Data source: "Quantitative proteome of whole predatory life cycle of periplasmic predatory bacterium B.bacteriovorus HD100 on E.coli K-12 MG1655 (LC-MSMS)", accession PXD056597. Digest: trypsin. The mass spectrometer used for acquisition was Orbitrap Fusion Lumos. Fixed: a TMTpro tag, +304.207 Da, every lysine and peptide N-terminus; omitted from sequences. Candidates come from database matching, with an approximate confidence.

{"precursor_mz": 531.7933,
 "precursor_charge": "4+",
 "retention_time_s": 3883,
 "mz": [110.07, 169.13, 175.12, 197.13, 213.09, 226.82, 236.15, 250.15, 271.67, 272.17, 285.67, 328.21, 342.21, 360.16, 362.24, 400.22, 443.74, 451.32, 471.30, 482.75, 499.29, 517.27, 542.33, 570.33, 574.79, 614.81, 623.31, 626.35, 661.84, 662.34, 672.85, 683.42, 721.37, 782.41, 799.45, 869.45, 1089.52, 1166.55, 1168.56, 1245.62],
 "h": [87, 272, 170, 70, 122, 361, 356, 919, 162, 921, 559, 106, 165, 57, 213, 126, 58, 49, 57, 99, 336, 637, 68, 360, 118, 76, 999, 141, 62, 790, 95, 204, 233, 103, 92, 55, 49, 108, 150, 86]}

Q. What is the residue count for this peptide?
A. Residue count: 16.

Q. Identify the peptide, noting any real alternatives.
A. {"GHALPVPDFSPEEIRR": "99%"}

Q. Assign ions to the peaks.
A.
| m/z | ion |
|---|---|
| 110.07 | H immonium |
| 169.13 | internal PV-CO |
| 175.12 | y1 |
| 197.13 | internal PV |
| 213.09 | internal PD |
| 250.15 | b2²⁺ |
| 285.67 | b3²⁺ |
| 342.21 | b4²⁺ |
| 360.16 | internal PDF |
| 362.24 | b1 |
| 400.22 | y6²⁺ |
| 443.74 | y7²⁺ |
| 471.30 | a2 |
| 499.29 | b2 |
| 517.27 | y8²⁺ |
| 542.33 | a3 |
| 570.33 | b3 |
| 574.79 | y9²⁺ |
| 623.31 | y10²⁺ |
| 672.85 | y11²⁺ |
| 683.42 | b4 |
| 721.37 | y12²⁺ |
| 782.41 | y6-NH3 |
| 799.45 | y6 |
| 869.45 | y7-NH3 |
| 1245.62 | y10 |

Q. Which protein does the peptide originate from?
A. Glutathionylspermidine synthase pre-ATP-grasp-like domain-containing protein (Bd3526, Q6MHL5), residues 121 to 136.

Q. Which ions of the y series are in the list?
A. y1, y6, y7, y8, y9, y10, y11 and y12.

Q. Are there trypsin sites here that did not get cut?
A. 1, on the C-terminal side of R15.

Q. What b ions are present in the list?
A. b1, b2, b3 and b4.